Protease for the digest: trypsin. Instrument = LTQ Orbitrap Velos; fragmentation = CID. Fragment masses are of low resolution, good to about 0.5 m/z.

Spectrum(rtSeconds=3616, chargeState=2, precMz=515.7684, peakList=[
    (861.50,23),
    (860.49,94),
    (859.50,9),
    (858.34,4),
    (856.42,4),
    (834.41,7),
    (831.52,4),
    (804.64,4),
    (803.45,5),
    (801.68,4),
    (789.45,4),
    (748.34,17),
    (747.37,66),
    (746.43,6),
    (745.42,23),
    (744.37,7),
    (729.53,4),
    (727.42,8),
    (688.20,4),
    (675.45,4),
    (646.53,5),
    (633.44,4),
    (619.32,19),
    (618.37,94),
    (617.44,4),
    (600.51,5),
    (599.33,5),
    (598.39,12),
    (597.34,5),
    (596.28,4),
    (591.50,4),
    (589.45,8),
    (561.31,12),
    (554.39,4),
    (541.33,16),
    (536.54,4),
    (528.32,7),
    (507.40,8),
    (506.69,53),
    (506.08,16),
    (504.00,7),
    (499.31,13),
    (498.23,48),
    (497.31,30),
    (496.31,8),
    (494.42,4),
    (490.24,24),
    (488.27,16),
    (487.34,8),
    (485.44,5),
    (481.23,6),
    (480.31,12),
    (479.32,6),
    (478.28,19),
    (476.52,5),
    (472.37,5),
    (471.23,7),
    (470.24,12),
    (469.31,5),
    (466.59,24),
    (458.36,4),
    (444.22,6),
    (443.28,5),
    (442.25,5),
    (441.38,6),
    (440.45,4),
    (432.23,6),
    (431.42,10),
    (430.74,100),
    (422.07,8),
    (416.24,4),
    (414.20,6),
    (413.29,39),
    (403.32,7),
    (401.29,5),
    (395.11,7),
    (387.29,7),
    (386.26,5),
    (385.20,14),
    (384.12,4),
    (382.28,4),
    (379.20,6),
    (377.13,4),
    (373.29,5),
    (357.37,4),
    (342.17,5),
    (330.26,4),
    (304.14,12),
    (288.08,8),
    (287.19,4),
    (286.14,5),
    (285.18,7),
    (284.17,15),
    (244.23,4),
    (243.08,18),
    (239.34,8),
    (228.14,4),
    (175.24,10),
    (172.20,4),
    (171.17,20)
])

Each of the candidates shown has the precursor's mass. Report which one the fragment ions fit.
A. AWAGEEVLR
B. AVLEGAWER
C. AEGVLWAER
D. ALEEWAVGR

Choice B (AVLEGAWER). Matches among the b and y ions: 6 for A, 16 for B, 9 for C and 4 for D.

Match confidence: almost certain, 99%
Ions assigned: 171.17 is b2, 175.24 is y1, 284.17 is b3, 304.14 is y2, 413.29 is b4, 414.20 is b4 13C, 430.74 is y7++, 470.24 is b5, 480.31 is y8++, 490.24 is y3, 506.69 is p-H2O++, 541.33 is b6, 561.31 is y4, 618.37 is y5, 619.32 is y5 13C, 727.42 is b7, 747.37 is y6, 748.34 is y6 13C, 856.42 is b8, 860.49 is y7, 861.50 is y7 13C